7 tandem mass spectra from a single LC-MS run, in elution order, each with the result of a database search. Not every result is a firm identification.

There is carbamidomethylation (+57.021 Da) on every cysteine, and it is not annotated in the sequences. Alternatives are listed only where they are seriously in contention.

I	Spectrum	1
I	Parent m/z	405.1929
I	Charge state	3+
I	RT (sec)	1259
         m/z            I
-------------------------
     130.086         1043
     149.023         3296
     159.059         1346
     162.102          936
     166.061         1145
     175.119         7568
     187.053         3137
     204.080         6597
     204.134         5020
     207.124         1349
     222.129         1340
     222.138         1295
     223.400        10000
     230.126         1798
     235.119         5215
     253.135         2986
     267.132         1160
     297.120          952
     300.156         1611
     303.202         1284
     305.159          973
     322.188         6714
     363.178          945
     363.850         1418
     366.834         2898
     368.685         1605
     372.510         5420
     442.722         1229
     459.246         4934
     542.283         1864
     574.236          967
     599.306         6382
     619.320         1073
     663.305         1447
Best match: no confident match
Precursor neutral mass: 1212.557 Da

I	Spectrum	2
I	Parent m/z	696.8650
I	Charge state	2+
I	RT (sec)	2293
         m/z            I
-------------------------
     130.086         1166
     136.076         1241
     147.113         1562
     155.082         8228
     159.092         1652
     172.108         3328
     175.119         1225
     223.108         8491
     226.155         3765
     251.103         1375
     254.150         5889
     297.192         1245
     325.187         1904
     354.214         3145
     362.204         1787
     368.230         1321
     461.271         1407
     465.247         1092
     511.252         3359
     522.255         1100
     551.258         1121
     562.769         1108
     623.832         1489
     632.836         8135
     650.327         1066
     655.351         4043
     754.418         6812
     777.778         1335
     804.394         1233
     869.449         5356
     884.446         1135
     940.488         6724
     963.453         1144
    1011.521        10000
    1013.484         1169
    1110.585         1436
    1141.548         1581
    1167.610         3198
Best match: not identified
Precursor neutral mass: 1391.715 Da

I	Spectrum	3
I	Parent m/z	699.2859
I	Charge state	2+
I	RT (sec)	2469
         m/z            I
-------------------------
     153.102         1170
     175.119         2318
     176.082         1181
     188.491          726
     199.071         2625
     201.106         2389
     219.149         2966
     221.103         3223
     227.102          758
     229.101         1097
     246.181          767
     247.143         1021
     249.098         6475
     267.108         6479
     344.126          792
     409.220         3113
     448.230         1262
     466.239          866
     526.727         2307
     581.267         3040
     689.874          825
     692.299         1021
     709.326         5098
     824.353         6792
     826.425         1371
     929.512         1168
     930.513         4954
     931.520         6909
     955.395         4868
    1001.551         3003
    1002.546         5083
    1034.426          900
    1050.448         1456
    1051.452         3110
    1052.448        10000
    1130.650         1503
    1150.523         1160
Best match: none found
Precursor neutral mass: 1396.557 Da

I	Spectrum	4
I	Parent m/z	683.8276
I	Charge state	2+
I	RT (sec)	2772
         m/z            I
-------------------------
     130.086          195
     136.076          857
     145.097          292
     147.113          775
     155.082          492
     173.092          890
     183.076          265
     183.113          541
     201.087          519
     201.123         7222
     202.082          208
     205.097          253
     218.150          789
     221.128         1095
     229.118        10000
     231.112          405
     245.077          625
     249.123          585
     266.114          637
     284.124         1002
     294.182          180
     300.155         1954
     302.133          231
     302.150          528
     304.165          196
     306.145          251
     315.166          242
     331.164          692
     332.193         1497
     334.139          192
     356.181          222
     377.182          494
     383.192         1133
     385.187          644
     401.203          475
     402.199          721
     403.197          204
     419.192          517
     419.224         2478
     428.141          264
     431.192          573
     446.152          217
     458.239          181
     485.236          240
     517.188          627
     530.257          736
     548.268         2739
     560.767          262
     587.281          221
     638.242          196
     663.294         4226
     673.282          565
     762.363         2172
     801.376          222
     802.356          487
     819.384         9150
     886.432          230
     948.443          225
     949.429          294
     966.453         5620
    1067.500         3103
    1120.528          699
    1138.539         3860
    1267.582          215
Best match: unassigned
Precursor neutral mass: 1365.641 Da

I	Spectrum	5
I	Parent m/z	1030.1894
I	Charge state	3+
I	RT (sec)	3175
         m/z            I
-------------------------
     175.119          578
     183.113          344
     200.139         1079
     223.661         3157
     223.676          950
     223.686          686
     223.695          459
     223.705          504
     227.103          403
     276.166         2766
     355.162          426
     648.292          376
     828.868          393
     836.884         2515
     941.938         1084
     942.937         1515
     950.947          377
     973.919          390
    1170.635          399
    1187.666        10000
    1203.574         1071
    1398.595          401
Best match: unknown
Precursor neutral mass: 3087.546 Da

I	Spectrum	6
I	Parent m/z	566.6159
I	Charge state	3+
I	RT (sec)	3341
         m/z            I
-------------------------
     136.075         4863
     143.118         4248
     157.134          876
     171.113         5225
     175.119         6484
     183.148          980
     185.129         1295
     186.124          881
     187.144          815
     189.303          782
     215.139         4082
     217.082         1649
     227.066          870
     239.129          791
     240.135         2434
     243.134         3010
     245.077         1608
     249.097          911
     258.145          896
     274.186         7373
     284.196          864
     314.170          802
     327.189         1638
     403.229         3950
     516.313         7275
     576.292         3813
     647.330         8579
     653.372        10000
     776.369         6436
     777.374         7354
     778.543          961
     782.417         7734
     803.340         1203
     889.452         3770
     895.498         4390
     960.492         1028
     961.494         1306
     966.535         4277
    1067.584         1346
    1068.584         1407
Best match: no peptide assigned
Precursor neutral mass: 1696.826 Da

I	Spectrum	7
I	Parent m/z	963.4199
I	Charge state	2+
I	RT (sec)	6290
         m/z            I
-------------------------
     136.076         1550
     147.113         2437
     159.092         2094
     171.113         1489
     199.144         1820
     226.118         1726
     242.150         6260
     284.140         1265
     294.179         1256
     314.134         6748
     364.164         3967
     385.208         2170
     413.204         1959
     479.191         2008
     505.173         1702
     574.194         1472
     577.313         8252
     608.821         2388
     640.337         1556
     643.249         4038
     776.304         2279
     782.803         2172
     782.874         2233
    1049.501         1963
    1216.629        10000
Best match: unassigned
Precursor neutral mass: 1924.825 Da

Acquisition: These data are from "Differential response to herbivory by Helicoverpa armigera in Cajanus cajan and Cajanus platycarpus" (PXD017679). The sample comes from Cajanus cajan. Enzyme: trypsin. The instrument in this experiment was Q Exactive HF.